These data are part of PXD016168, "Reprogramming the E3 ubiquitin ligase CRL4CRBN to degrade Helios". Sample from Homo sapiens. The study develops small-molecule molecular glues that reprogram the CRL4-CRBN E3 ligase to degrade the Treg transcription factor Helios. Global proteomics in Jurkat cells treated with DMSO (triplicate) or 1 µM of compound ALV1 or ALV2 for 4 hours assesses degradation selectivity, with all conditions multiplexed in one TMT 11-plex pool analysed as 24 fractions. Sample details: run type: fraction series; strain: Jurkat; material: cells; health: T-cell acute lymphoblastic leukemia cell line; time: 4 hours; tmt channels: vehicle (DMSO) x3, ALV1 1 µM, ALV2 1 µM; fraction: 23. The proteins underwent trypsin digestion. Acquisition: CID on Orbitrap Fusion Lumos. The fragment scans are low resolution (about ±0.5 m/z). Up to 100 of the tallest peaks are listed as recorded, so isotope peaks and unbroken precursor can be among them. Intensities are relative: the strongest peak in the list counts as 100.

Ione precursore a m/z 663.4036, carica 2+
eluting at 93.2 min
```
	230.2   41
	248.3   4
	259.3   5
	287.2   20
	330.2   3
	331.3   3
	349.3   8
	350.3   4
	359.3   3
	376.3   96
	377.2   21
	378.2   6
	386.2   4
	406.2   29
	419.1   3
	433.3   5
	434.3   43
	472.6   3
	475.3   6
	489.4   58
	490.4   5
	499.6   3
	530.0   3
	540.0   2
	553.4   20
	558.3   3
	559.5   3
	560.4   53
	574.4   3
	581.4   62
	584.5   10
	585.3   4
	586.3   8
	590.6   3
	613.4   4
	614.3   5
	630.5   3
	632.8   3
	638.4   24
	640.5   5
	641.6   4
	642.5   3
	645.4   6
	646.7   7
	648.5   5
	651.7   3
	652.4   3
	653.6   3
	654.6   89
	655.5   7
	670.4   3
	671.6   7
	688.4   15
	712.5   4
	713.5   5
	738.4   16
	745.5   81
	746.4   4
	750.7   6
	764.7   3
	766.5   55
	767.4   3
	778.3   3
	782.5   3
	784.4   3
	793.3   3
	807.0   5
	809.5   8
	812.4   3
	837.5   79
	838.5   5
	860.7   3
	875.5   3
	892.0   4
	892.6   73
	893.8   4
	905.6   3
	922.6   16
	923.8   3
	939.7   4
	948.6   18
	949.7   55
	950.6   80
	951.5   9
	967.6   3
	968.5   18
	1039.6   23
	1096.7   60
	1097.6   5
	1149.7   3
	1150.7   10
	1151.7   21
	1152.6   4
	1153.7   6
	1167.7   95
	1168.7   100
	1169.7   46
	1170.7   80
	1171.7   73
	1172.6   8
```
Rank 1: (tmt)-GFFGQAIK(tmt)
Match confidence: very strong
Next best: none in contention
Mods: a TMT 6/10/11-plex tag on the N-terminus and a TMT 6/10/11-plex tag on K8
Error: +1.3 ppm
Bond coverage: 7 of 7
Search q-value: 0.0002
Protein: LIM domain kinase 2 (LIMK2, P53671)
Organism: Homo sapiens
Peak annotations:
* 259.3 = a1
* 287.2 = b1
* 359.3 = y1-NH3
* 376.3 = y1
* 377.2 = y1 M+1
* 406.2 = a2
* 434.3 = b2
* 489.4 = y2
* 490.4 = y2 M+1
* 553.4 = a3
* 560.4 = y3
* 581.4 = b3
* 638.4 = b4
* 654.6 = p-H2O 2+
* 688.4 = y4
* 738.4 = a5
* 745.5 = y5
* 746.4 = y5 M+1
* 766.5 = b5
* 767.4 = b5 M+1
* 809.5 = a6
* 837.5 = b6
* 838.5 = b6 M+1
* 875.5 = y6-NH3
* 892.6 = y6
* 893.8 = y6 M+1
* 922.6 = a7
* 950.6 = b7
* 951.5 = b7 M+1
* 1039.6 = y7